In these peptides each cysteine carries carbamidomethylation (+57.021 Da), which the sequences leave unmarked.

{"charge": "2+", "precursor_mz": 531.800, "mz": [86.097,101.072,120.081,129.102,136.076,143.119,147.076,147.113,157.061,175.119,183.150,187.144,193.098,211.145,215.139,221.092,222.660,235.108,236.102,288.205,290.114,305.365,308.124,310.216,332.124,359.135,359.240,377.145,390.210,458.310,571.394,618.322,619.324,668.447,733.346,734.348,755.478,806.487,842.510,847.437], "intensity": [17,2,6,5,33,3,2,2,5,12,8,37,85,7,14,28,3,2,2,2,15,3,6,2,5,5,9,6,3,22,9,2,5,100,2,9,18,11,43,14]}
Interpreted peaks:
| m/z | ion |
|---|---|
| 175.119 | y1 +R |
| 288.205 | y2 +L |
| 359.240 | y3 +A |
| 458.310 | y4 +V |
| 571.394 | y5 +I |
| 668.447 | y6 +P |
| 755.478 | y7 +S |
| 842.510 | y8 +S |
| 221.092 | b2 +GY |
| 308.124 | b3 +S |
| 290.114 | b3-H2O |
| 377.145 | b4-H2O |
| 193.098 | a2 |
| 183.150 | int. PI-CO |
| 211.145 | int. PI |
| 310.216 | int. PIV |
| 86.097 | immonium L/I |
| 136.076 | immonium Y |
First choice: GYSSPIVALR
Confidence in the match: 0.99
Modified residues: none; Formula: C48H79N13O14; Cleavages seen: 8 of 9; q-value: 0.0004; Protein match: homoisocitrate dehydrogenase (BJF96_g1131, A0A2J8D203); Location: 87-96; Species: Verticillium dahliae; Neutral mass: 1061.585 Da

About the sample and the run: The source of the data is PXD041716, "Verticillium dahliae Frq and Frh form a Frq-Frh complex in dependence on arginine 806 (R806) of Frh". Sample source (organism): Verticillium dahliae JR2. Recorded for this sample: strain: JR2; material: mycelium; medium: simulated xylem medium; time: 2 days; extract: GFP pull-down eluate. The digesting enzyme was trypsin. Instrument = Q Exactive HF. Fragment peaks have been charge-reduced to 1+ wherever their charge could be determined.